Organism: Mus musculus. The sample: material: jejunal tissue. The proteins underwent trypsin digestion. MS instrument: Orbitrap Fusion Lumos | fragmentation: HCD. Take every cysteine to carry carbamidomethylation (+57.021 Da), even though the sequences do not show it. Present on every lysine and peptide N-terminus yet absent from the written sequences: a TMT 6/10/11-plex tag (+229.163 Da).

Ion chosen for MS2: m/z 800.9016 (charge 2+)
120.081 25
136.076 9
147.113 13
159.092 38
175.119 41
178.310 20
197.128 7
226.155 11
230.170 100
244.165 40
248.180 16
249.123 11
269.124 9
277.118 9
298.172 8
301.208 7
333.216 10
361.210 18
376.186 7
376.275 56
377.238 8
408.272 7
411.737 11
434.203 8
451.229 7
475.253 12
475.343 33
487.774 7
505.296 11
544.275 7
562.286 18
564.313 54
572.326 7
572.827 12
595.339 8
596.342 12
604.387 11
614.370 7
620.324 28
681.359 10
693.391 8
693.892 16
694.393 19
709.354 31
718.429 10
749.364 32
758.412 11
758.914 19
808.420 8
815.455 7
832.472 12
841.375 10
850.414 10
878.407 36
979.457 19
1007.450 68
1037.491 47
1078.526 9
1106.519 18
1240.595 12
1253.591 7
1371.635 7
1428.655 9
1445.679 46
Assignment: MNSFVNDIFER
Est. probability: 0.99
Formula: C68[13C]4H110N17[15N]O21S
Error: -2.0 ppm
Backbone bonds with an ion: 8 of 10
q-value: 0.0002
Residues the ladder does not order: N6-D7, F9-E10
Assignments:
- F immonium, 120.081
- y1, 175.119
- whole tag, 230.170
- a1, 333.216
- b1, 361.210
- internal DIF, 376.186
- y3-NH3, 434.203
- y3, 451.229
- b2, 475.253
- b3-H2O, 544.275
- b3, 562.286
- y4, 564.313
- a4, 681.359
- b4, 709.354
- b5, 808.420
- b7, 1037.491
- y10, 1240.595